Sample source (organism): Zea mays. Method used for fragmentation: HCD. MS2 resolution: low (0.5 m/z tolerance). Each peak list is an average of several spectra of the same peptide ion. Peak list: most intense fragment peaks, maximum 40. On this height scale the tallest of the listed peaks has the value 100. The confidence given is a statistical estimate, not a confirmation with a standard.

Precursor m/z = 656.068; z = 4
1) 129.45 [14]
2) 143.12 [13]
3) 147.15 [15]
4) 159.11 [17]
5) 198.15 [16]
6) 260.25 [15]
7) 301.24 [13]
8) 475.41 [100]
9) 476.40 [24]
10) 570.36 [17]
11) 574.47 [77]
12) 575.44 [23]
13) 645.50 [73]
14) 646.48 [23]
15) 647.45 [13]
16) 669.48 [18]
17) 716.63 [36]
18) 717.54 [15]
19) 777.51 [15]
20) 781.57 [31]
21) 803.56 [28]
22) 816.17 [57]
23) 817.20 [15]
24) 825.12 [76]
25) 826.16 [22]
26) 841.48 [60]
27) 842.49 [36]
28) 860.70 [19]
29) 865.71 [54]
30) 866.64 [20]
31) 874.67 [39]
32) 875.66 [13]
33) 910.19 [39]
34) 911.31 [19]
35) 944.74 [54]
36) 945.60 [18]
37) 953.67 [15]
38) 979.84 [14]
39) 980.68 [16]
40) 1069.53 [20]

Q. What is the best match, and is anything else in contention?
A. VM[Oxidation]WHVGDPMPHEESVASAAVGSAIK
Certainty: 85%
Other contenders: VMW[Oxidation]HVGDPMPHEESVASAAVGSAIK (10%)

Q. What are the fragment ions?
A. y1 at 147.15, y2 at 260.25, y5 at 475.41, y6 at 574.47, y7 at 645.50, y8 at 716.63, y9 at 803.56, b4 at 570.36, b5 at 669.48, b7 at 841.48, b9 at 1069.53, b13²⁺ at 781.57, b14²⁺ at 825.12, b16²⁺ at 910.19, b17²⁺ at 953.67, b14-H2O²⁺ at 816.17, b15-H2O²⁺ at 865.71, b17-H2O²⁺ at 944.74, y10 or b15²⁺ at 874.67, imm W at 159.11, y5 iso1 at 476.40, y6 iso1 at 575.44, y7 iso1 at 646.48, y8 iso1 at 717.54